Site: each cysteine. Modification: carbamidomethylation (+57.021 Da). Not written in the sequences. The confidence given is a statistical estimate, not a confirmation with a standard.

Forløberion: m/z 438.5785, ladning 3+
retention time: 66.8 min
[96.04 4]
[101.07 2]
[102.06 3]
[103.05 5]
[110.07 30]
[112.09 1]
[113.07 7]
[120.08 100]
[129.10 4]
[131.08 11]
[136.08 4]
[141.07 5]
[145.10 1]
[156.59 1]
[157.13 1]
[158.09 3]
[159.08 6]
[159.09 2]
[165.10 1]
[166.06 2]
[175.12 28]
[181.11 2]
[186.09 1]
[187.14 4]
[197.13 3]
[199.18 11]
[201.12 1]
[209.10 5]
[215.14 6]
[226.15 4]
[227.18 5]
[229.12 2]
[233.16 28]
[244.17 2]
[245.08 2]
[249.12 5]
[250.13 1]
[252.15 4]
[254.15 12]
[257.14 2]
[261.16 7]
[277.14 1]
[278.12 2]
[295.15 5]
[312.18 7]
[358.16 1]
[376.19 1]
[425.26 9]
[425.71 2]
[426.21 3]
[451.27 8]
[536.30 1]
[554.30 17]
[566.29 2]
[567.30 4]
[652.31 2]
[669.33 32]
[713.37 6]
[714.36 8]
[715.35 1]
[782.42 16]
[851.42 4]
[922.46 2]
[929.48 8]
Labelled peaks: [(175.12, "y1 +R"), (312.18, "y2 +H"), (156.59, "y2^2"), (425.26, "y3 +I"), (554.30, "y4 +E"), (669.33, "y5 +D"), (782.42, "y6 +I"), (929.48, "y7 +F"), (159.08, "b2 +GT"), (158.09, "y1-17"), (295.15, "y2-17"), (652.31, "y5-17"), (141.07, "b2-18"), (254.15, "b3-18"), (131.08, "a2"), (244.17, "a3"), (187.14, "internal-TL-28"), (197.13, "internal-TL-18"), (199.18, "internal-LL-28"), (201.12, "internal-ID-28"), (215.14, "internal-TL"), (227.18, "internal-LL"), (229.12, "internal-ID"), (233.16, "internal-LF-28"), (245.08, "internal-DE"), (261.16, "internal-LF"), (376.19, "internal-FID"), (102.06, "Imm-E"), (110.07, "Imm-H"), (112.09, "Imm-R-17"), (120.08, "Imm-F")]
Potential peptides:
- GTLLFIDEIHR	almost certain, 99%
Modifications: none
Mass error: -0.2 ppm
Matched intensity: 79%
Cleavages seen: 8 of 10
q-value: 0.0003
Precursor neutral mass: 1312.714 Da
Stretches of unproven order: G1-T2

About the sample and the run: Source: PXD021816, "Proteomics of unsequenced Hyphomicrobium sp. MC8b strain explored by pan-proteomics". Derived from Hyphomicrobium sp. MC8b. Recorded for this sample: strain: MC8b; material: cells; medium: mineral minimal medium; time: exponential phase; genome: PRJEB40967. The protease here was trypsin. Instrument used: Q Exactive HF.